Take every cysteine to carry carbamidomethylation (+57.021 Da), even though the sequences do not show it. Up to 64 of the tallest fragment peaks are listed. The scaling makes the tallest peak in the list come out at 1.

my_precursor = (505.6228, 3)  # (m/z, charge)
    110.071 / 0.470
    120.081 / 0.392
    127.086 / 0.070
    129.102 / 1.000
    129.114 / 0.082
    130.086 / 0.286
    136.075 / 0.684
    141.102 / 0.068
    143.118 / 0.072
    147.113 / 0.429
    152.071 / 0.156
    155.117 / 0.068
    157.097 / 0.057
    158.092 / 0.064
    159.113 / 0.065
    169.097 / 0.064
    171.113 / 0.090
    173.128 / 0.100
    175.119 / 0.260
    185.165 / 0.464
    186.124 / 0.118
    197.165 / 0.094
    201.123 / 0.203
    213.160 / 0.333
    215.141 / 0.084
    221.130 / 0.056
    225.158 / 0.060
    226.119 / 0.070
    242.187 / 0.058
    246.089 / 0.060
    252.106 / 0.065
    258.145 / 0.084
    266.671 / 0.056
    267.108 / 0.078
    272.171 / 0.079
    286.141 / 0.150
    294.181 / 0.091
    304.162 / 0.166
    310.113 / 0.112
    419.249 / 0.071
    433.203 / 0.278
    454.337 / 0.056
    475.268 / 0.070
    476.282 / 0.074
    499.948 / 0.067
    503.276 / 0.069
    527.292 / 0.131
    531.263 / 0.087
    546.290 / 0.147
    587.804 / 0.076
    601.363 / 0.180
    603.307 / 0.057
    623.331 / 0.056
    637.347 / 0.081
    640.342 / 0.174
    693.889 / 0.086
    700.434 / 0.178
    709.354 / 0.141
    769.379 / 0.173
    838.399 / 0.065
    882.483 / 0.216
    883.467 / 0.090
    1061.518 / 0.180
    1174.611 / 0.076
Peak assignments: no assignments
Putative peptide: none found
Precursor neutral mass: 1513.847 Da

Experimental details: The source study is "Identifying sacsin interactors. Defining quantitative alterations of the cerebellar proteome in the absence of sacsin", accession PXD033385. Species in the dataset: Homo sapiens and Mus musculus. Recorded for this sample: strain: C57BL/6; material: cerebellum; genotype: Sacs knockout; extract: whole tissue lysate (8 M urea); method: Orbitrap Exploris 480. Protease used: trypsin. Frag. method: HCD.